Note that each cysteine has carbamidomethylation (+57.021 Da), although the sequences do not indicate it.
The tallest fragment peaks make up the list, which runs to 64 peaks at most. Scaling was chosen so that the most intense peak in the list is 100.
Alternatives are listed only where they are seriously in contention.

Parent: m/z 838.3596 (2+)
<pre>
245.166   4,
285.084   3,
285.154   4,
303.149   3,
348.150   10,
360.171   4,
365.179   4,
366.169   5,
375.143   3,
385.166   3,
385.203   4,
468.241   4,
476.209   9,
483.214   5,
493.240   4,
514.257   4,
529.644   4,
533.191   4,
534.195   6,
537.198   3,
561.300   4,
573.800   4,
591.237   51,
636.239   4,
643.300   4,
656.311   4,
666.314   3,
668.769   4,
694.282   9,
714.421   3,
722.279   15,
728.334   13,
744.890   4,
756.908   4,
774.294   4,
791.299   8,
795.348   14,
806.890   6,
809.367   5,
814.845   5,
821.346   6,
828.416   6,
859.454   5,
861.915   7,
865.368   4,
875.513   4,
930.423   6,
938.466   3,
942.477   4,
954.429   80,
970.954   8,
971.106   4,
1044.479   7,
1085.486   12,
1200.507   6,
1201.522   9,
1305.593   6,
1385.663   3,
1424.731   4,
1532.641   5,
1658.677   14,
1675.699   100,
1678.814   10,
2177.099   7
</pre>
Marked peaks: 954.429 is y9, 722.279 is b5, 821.346 is b6, 694.282 is a5, 1675.699 is prec
Leading candidate: DWYEQVNGSDGMFK, 60%
Precursor neutral mass: 1674.705 Da

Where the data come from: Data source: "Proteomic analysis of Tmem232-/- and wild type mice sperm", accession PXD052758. The specimen is from Mus musculus. Sample details: material: sperm from caudal epididymis; time: 8 weeks old; multiplexed genotypes: Tmem232 knockout and wild type. The peptides result from digestion with trypsin. Instrument for these spectra: timsTOF Pro. Fragment peaks have been charge-reduced to 1+ wherever their charge could be determined.